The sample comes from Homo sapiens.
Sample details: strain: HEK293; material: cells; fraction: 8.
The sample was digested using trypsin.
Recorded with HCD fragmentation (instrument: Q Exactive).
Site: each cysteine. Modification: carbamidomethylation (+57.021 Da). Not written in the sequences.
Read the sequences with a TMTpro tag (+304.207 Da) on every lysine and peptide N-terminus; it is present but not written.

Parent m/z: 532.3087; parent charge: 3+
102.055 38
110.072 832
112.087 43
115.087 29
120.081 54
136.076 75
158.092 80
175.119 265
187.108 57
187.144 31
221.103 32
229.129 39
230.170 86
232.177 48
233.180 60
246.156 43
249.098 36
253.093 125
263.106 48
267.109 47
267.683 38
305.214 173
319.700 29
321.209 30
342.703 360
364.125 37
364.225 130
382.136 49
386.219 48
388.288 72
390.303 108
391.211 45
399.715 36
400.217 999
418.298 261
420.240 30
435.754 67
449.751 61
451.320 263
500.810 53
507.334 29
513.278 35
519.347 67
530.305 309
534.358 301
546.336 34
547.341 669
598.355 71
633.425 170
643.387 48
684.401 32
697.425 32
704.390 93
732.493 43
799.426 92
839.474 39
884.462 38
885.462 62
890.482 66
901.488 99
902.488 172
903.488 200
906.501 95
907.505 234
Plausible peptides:
- IEHDVVM(ox)K (secure, 99%)
Chemical formula: C58[13C]14H121N13[15N]4O20S; Precursor error: -0.2 ppm; Bonds covered: 7 of 7; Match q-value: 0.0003; From protein: Leydig cell tumor 10 kDa protein homolog (C19orf53, Q9UNZ5); Location: 61-68; Measured neutral mass: 1593.904 Da; Stretches of unproven order: none
Peak assignments:
102.055 E immonium
110.072 H immonium
249.098 int(EH-18)
253.093 int(HD)
267.109 int(EH)
305.214 intact tag
342.703 b3^2+
364.125 int(EHD-18)
382.136 int(EHD)
390.303 a1
391.211 b4-18^2+
400.217 b4^2+
418.298 b1
449.751 b5^2+
451.320 y1
519.347 a2
534.358 y2-64
547.341 b2
598.355 y2
633.425 y3-64
684.401 b3
697.425 y3
732.493 y4-64
799.426 b4